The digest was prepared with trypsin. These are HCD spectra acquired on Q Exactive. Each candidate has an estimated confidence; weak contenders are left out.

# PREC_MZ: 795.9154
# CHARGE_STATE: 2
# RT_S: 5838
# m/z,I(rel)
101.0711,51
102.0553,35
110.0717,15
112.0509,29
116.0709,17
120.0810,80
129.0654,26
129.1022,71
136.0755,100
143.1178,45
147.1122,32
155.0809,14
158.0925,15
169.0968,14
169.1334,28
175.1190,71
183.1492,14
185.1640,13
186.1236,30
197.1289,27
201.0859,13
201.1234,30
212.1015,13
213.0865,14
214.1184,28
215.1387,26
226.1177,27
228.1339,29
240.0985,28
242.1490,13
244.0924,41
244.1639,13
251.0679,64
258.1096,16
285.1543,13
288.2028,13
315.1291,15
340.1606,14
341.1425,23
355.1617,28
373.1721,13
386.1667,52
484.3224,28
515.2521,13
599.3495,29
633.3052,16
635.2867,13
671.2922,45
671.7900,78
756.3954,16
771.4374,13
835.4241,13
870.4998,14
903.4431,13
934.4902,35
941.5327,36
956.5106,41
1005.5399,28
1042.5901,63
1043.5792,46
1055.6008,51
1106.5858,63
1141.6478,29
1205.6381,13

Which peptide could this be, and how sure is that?
GGEAAVTAVEM(ox)ASLLR (very likely)

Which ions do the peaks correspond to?
102.0553	Imm-E
158.0925	y1-NH3
175.1190	y1
244.0924	b3
288.2028	y2
315.1291	b4
386.1667	b5
756.3954	b9
771.4374	y7-CH4SO
835.4241	y7
870.4998	y8-CH4SO
1005.5399	y9
1042.5901	y10-CH4SO
1106.5858	y10